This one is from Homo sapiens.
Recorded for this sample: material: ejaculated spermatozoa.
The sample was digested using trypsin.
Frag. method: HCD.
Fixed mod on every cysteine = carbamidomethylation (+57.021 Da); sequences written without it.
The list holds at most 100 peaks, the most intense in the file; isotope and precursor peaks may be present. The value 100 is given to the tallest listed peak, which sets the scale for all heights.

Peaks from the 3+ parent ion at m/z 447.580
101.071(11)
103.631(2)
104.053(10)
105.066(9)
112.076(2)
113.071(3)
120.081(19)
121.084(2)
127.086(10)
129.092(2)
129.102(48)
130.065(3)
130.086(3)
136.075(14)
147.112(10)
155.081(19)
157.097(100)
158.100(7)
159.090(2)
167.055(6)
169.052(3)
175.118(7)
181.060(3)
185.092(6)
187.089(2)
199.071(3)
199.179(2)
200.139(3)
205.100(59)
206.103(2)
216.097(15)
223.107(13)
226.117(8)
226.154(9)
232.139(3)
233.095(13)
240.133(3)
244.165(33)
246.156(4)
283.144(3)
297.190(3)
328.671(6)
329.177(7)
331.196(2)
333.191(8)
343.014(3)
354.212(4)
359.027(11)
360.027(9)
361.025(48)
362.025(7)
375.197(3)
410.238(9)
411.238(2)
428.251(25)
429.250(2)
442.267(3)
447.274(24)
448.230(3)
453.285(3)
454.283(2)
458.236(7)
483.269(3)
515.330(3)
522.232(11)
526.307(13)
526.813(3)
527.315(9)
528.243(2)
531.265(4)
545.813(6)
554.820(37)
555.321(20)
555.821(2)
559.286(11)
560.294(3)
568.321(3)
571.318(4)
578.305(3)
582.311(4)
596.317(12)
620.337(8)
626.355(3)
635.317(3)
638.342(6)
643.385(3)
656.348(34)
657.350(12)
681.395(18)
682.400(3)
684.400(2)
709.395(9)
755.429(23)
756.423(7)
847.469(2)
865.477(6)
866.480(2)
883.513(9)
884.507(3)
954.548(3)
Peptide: TMGPAKVEVPSPK (prob. 99%)
PTMs: none
Formula: C59H101N15O18S
Calculated monoisotopic mass: 1339.7170 Da
Intensity explained: 57%
Cleavages seen: 11 of 12
Protein: Enkurin (ENKUR, Q8TC29)
Location: 48-60
Taxon: Homo sapiens
Measured neutral mass: 1339.718 Da
Stretches of unproven order: E8-V9
Fragment ions: 147.112 y1, 244.165 y2, 331.196 y3, 428.251 y4, 656.348 y6, 755.429 y7, 883.513 y8, 442.267 y8++, 954.548 y9, 526.307 y10++, 554.820 y11++, 620.337 y12++, 233.095 b2, 129.102 y1-H2O, 130.086 y1-NH3, 226.154 y2-H2O, 157.097 y3-H2O++, 410.238 y4-H2O, 638.342 y6-H2O, 545.813 y11-H2O++, 205.100 a2, 127.086 internal GP-CO, 155.081 internal GP, 185.092 internal PS, 200.139 internal AK, 226.117 internal GPA, 297.190 internal PAK, 354.212 internal GPAK, 104.053 M immonium, 206.103 a2 13C, 411.238 y4-H2O 13C, 429.250 y4 13C, 526.813 y10++ 13C, 555.321 y11++ 13C, 555.821 y11++ 13C2, 657.350 y6 13C